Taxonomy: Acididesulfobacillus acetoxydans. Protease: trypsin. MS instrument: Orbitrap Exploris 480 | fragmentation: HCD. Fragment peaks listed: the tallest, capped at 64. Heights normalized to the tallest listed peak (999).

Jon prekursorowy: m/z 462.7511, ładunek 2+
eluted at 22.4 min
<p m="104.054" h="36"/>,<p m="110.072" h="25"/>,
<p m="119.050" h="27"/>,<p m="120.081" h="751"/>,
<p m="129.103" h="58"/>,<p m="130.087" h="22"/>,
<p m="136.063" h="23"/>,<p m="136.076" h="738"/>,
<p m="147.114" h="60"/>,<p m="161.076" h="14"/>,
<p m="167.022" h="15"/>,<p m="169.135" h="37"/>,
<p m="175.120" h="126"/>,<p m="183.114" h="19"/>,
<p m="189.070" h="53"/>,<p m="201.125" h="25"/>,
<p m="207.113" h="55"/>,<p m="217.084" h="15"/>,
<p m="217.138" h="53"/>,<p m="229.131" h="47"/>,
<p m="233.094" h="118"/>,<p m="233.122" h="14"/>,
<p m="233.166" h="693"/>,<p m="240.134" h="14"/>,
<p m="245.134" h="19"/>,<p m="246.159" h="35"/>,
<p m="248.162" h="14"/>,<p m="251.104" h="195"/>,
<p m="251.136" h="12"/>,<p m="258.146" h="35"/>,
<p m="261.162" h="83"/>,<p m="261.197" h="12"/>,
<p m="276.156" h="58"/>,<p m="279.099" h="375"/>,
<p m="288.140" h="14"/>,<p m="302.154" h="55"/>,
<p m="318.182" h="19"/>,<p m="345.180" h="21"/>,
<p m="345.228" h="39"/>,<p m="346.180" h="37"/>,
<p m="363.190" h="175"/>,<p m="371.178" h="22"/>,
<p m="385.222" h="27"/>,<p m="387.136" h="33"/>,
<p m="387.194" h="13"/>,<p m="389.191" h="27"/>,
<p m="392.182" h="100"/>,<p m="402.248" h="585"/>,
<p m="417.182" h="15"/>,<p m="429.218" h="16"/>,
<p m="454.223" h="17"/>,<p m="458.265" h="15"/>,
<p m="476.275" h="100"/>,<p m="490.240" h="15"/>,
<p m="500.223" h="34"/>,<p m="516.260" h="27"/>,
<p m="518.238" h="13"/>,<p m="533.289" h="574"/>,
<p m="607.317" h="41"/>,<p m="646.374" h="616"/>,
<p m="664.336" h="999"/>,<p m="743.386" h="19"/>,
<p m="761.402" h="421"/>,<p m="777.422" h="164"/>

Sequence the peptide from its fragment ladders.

Neutral mass 923.488 Da (precursor m/z 462.7511, 2+).

With water plus a proton (19.018) as the starting point, the y ladder from the C-terminus reads:
y1 147.114: +128.096 = K
y2 276.156: +129.042 = E
y3 363.190: +87.034 = S
y4 476.275: +113.085 = L/I
y5 607.317: +131.042 = M
y6 664.336: +57.019 = G
y7 777.422: +113.086 = L/I
From the last y ion to the whole peptide (MH+): 147.07 = F

b ladder, read from the N-terminal end, beginning with a proton (1.007):
b2 261.162: +260.155 = possibly F + L/I
b3 318.182: +57.020 = G

The peptide that matches is FIGMLSEK, with a calculated mass of 923.479 Da. The ladders do not distinguish L from I.

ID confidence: confident, 99%
Peak labels: 104.054 = immonium M | 120.081 = immonium F | 129.103 = y1-18 | 130.087 = y1-17 | 147.114 = y1 | 161.076 = internal-GM-28 | 183.114 = internal-LS-18 | 189.070 = internal-GM | 201.125 = internal-LS | 217.084 = internal-SE | 217.138 = internal-ML-28 | 233.166 = a2 | 245.134 = internal-ML | 258.146 = y2-18 | 261.162 = b2 | 276.156 = y2 | 302.154 = internal-IGM | 318.182 = b3 | 345.180 = y3-18 | 363.190 = y3 | 389.191 = internal-GMLS | 458.265 = y4-18 | 476.275 = y4 | 607.317 = y5 | 664.336 = y6 | 777.422 = y7
Probable second peptide in the scan: YDLMGVAR, charge 2, m/z 462.74; its peaks: 175.120 = y1 | 246.159 = y2 | 279.099 = b2 | 345.228 = y3 | 392.182 = b3 | 402.248 = y4 | 533.289 = y5 | 646.374 = y6 | 761.402 = y7